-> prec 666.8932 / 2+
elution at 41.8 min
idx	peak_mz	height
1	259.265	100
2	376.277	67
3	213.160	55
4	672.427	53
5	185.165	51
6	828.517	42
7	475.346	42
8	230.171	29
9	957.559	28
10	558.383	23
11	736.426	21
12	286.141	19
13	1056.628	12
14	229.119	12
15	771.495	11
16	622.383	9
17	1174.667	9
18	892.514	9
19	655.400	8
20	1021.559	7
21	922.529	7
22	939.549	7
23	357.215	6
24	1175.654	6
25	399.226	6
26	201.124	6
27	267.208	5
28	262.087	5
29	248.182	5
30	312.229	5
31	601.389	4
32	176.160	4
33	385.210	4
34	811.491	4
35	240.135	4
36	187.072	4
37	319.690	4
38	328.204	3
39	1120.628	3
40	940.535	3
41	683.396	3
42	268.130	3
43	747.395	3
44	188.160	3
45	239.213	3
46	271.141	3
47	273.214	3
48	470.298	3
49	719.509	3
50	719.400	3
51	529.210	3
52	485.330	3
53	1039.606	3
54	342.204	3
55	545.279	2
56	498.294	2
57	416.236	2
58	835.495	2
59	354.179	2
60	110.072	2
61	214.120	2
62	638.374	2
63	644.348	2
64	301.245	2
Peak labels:
y1 376.277
y2 475.346
y3 622.383
y4 736.426
y5 835.495
y6 892.514
y7 1021.559
y8 1120.628
b2 213.160
b3 312.229
b5 498.294
y3-64 558.383
y4-64 672.427
y4-17 719.400
y5-64 771.495
y6-64 828.517
y7-64 957.559
y8-64 1056.628
a2 185.165
a5 470.298
int(VEG-18) 268.130
int(GVN) 271.141
int(VEG) 286.141
int(LVE) 342.204
int(VEGV) 385.210
int(LVEG) 399.226
intact tag 230.171
Match: VLVEGVNM(ox)VK(tmt)
ID confidence: high
Alternatives: none
Modified residues: oxidation on M8 and a TMT 6/10/11-plex tag on K10
Elemental formula: C56[13C]4H106N13[15N]O17S
Mass error: +2.5 ppm
Bond coverage: 8 of 9
Species: Bacillus subtilis
Observed mass: 1331.772 Da

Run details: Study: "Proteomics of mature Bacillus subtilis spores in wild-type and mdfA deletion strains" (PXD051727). Organism of origin: Bacillus subtilis PY79. Cleavage enzyme: trypsin. Mass spectrometer used: Orbitrap Fusion.